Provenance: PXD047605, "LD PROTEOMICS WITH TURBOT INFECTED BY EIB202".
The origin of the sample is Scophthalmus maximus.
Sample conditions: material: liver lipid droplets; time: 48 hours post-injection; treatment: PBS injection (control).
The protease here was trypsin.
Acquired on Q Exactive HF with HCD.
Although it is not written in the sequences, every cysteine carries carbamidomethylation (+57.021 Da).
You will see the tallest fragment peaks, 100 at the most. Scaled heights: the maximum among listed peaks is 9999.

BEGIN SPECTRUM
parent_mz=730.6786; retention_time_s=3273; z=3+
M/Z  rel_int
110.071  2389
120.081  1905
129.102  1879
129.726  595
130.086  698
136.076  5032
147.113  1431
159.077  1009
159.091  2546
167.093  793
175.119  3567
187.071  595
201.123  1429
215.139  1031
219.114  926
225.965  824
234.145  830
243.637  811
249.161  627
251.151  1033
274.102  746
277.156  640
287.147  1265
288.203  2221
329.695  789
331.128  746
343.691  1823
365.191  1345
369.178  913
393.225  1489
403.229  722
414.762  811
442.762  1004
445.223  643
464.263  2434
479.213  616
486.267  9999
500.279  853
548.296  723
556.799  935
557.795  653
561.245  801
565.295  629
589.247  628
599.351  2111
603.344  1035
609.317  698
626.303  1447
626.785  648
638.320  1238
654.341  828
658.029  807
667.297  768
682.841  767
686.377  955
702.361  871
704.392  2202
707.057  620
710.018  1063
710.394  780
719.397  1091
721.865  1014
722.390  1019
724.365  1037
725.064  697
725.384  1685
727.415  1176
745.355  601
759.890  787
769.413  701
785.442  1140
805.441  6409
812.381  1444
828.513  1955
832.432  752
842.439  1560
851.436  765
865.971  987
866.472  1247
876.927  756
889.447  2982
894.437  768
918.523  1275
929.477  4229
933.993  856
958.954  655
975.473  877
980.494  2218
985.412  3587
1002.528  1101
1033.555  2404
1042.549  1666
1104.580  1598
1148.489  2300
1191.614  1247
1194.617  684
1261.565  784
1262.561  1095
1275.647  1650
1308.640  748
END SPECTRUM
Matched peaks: 110.071 (immonium H), 120.081 (immonium F), 136.076 (immonium Y), 159.091 (immonium W), 175.119 (y1), 243.637 (y4 2+), 331.128 (internal SDQ), 479.213 (internal YLSD), 486.267 (y4), 599.351 (y5), 710.394 (y6-NH3), 727.415 (y6), 842.439 (y7), 929.477 (y8), 985.412 (b8), 1042.549 (y9), 1148.489 (b9), 1261.565 (b10), 1262.561 (b10 isotope)
Proposed peptide: WDEGHFNVYLSDQIPVDR
Probability: 0.90
Mods: none
Monoisotopic mass: 2189.0178 Da
Precursor error: -1.7 ppm
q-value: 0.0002
Residues whose order the peaks leave open: W1-V8, P15-D17